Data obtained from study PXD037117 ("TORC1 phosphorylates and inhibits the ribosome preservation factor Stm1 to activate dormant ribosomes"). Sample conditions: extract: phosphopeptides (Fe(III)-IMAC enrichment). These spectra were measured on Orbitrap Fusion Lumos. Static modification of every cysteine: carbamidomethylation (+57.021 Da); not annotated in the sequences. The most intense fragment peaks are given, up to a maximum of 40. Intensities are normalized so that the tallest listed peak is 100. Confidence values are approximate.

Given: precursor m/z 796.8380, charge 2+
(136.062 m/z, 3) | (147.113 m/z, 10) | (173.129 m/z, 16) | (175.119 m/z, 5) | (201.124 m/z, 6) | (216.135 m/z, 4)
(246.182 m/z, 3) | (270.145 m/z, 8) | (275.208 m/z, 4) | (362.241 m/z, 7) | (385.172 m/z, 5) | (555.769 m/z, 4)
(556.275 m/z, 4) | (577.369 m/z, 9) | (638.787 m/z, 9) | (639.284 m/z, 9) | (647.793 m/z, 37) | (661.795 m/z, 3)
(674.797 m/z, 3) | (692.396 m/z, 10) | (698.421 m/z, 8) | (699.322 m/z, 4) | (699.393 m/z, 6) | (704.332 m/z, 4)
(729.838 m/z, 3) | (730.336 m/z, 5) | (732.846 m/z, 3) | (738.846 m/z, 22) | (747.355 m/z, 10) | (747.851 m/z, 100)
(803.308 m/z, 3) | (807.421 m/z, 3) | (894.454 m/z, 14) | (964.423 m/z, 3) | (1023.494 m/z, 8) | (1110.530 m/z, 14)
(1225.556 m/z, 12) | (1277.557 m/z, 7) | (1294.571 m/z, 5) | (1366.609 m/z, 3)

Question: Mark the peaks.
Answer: 147.113 y1 +K; 275.208 y2 +K; 362.241 y3 +S; 577.369 y5 +SK; 692.396 y6 +D; 807.421 y7 +D; 894.454 y8 +S; 1023.494 y9 +E; 1110.530 y10 +S; 555.769 y10^2; 1225.556 y11 +D; 201.124 b2 +SL; 1294.571 y12-98; 647.793 y12-98^2; 704.332 y13-98^2; 270.145 b3-98; 385.172 b4-98; 803.308 b8-98; 674.797 b13-98^2; 173.129 a2; 747.851 precursor-98^2; 216.135 internal SK; 556.275 y10^2 isotope

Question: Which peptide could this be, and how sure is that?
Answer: SLS(+79.97)DSESDDSKSKK (confident)

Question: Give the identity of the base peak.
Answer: The ion observed at m/z 747.851 is precursor-98^2. It represents the whole peptide after loss of phosphoric acid.

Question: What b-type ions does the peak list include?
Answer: b2.